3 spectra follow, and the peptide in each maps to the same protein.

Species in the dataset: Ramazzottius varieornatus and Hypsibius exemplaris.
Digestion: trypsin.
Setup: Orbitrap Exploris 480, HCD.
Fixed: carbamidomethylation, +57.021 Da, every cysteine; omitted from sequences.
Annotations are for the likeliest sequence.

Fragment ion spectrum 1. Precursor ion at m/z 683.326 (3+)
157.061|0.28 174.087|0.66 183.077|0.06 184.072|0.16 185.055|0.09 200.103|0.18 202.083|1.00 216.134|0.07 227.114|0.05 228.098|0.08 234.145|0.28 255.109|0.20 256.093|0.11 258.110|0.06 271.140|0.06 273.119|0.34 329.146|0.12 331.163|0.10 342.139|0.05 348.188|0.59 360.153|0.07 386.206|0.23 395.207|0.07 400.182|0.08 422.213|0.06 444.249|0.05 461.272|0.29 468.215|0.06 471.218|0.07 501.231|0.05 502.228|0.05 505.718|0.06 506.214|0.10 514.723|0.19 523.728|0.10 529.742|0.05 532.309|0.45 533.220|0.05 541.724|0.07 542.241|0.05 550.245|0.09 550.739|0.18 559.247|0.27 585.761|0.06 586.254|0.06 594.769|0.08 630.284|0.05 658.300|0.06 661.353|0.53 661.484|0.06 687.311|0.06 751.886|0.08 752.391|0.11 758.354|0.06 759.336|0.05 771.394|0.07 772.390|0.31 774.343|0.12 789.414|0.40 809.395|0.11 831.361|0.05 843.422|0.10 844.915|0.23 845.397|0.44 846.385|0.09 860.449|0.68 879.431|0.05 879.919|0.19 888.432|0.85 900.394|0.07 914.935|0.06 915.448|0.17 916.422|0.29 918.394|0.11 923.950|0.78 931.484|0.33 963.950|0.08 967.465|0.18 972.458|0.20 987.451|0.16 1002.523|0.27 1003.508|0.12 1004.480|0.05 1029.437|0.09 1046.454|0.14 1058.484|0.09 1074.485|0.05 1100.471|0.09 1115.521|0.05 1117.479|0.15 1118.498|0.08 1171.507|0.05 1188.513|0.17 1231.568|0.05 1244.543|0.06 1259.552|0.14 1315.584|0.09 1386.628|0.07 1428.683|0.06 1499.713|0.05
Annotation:
ion	m/z
y(2)	234.145
y(3)	348.188
y(4)	461.272
y(5)	532.309
y(6)	661.353
y(7)	789.414
y(7)^2	395.207
y(8)	860.449
y(9)	931.484
y(10)	1002.523
y(14)^2	751.886
y(15)^2	809.395
y(16)^2	844.915
y(17)^2	888.432
y(18)^2	923.950
y(19)^2	967.465
b(2)	202.083
b(3)	273.119
b(4)	360.153
b(8)	831.361
b(9)	918.394
b(10)	1046.454
b(10)^2	523.728
b(11)	1117.479
b(11)^2	559.247
b(12)	1188.513
b(12)^2	594.769
b(13)	1259.552
b(13)^2	630.284
y(2)-H2O	216.134
y(3)-NH3	331.163
y(4)-NH3	444.249
y(7)-H2O	771.394
y(7)-NH3	772.390
y(7)-H2O^2	386.206
y(8)-NH3	843.422
y(8)-NH3^2	422.213
y(17)-H2O^2	879.431
y(17)-NH3^2	879.919
y(18)-H2O^2	914.935
b(2)-H2O	184.072
b(2)-NH3	185.055
b(3)-H2O	255.109
b(3)-NH3	256.093
b(4)-H2O	342.139
b(10)-H2O^2	514.723
b(11)-NH3	1100.471
b(11)-H2O^2	550.245
b(11)-NH3^2	550.739
b(12)-NH3	1171.507
b(12)-H2O^2	585.761
b(12)-NH3^2	586.254
a(2)	174.087
a(13)	1231.568
int. QA	200.103
int. QE	258.110
int. QAA	271.140
int. AQE	329.146
int. AAQE	400.182
y(14)^2+i	752.391
Best candidate: NSASADRESQAAAQEAINSK
Confidence in the match: 99%

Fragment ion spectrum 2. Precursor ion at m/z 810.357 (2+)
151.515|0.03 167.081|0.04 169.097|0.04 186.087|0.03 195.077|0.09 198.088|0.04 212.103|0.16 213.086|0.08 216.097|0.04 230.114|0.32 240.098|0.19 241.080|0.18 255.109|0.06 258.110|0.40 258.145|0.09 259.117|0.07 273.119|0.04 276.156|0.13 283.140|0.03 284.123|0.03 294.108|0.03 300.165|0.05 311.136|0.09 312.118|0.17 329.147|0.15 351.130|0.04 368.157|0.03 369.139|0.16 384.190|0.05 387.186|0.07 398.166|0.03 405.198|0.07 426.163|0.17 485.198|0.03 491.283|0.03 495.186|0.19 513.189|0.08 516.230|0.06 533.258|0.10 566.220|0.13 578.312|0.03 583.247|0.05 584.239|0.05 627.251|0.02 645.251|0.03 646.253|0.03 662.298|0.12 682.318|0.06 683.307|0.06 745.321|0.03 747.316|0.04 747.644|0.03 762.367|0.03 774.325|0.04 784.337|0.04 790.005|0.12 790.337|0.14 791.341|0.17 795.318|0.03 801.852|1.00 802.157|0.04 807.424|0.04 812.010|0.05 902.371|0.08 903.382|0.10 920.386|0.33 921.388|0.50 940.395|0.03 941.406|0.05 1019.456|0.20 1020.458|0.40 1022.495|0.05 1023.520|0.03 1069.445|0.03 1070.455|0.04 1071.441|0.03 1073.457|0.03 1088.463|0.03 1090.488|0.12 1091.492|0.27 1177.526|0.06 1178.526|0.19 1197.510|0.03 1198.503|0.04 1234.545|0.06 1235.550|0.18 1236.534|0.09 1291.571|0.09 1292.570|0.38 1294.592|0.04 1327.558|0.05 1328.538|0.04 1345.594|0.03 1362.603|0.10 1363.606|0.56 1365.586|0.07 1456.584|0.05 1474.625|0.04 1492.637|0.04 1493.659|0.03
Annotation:
ion	m/z
y(2)	276.156
y(3)	405.198
y(4)	533.258
y(5)	662.298
y(6)	791.341
y(7)	920.386
y(8)	1019.456
y(9)	1090.488
y(10)	1177.526
y(11)	1234.545
y(12)	1291.571
y(13)	1362.603
b(2)	258.110
b(3)	329.147
y(2)-H2O	258.145
y(3)-H2O	387.186
y(4)-NH3	516.230
y(6)-NH3	774.325
y(7)-H2O	902.371
y(9)-NH3	1073.457
y(13)-NH3	1345.594
y(14)-NH3	1474.625
b(2)-H2O	240.098
b(2)-NH3	241.080
b(3)-H2O	311.136
b(3)-NH3	312.118
b(4)-H2O	368.157
b(4)-NH3	369.139
b(5)-NH3	426.163
b(6)-NH3	513.189
b(7)-H2O	583.247
b(7)-NH3	584.239
b(8)-H2O	682.318
b(8)-NH3	683.307
b(10)-H2O	940.395
b(11)-H2O	1069.445
b(12)-H2O	1197.510
b(14)-NH3	1456.584
a(2)	230.114
prec-NH3^2	801.852
int. AGG	186.087
int. GSA-H2O	198.088
int. GSA	216.097
int. AGGS	273.119
b(12)-H2O+i	1198.503
Best candidate: QEAGGSAVEEEQEEK
Confidence in the match: 99%

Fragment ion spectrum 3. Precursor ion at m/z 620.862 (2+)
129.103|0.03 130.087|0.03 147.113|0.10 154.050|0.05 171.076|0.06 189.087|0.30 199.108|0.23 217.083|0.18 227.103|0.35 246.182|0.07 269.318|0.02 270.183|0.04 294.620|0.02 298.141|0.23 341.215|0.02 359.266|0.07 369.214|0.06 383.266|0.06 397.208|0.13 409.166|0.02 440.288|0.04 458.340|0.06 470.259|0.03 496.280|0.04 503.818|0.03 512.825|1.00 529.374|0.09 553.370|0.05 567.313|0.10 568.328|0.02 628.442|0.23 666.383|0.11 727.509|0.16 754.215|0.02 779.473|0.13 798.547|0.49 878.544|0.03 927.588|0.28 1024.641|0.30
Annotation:
ion	m/z
y(1)	147.113
y(2)	246.182
y(3)	359.266
y(4)	458.340
y(5)	529.374
y(6)	628.442
y(7)	727.509
y(8)	798.547
y(9)	927.588
y(10)	1024.641
y(10)^2	512.825
b(2)	217.083
y(1)-H2O	129.103
y(1)-NH3	130.087
y(10)-H2O^2	503.818
a(2)	189.087
int. EP-CO	199.108
int. EP	227.103
int. AVV	270.183
int. PEA	298.141
int. VAVL	383.266
int. PEAV	397.208
int. PEAVV	496.280
int. PEAVVA	567.313
Best candidate: SEPEAVVAVLVK
Confidence in the match: 99%

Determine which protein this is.
Uncharacterized protein (BV898_06842, A0A1W0WVI5, Hypsibius exemplaris).